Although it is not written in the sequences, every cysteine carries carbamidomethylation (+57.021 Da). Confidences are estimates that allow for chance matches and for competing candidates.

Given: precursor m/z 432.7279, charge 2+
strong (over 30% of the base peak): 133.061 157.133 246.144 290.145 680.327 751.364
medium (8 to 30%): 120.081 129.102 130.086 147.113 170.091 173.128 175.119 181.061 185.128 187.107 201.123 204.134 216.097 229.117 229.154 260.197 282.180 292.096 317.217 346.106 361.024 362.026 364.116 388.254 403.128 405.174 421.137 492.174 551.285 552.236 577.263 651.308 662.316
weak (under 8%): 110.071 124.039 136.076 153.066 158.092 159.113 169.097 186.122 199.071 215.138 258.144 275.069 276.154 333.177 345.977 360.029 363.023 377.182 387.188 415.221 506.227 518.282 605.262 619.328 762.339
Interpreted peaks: 147.113 y1, 260.197 y2, 317.217 y3, 388.254 y4, 551.285 y5, 680.327 y6, 751.364 y7, 185.128 b2, 605.262 b6, 129.102 y1-H2O, 130.086 y1-NH3, 662.316 y6-H2O, 157.133 a2, 577.263 a6, 292.096 internal M(diox)AG, 346.106 internal AEM(diox)-H2O, 364.116 internal AEM(diox), 421.137 internal EM(diox)AG
Rank 1: IAEM(diox)AGIK - 0.90
Modified residues: dioxidation on M4; Calculated mass: 863.4423 Da; Precursor error: -1.2 ppm; Neutral mass: 863.441 Da

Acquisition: The protease here was trypsin. Instrument used: Q Exactive. Fragmentation used: HCD.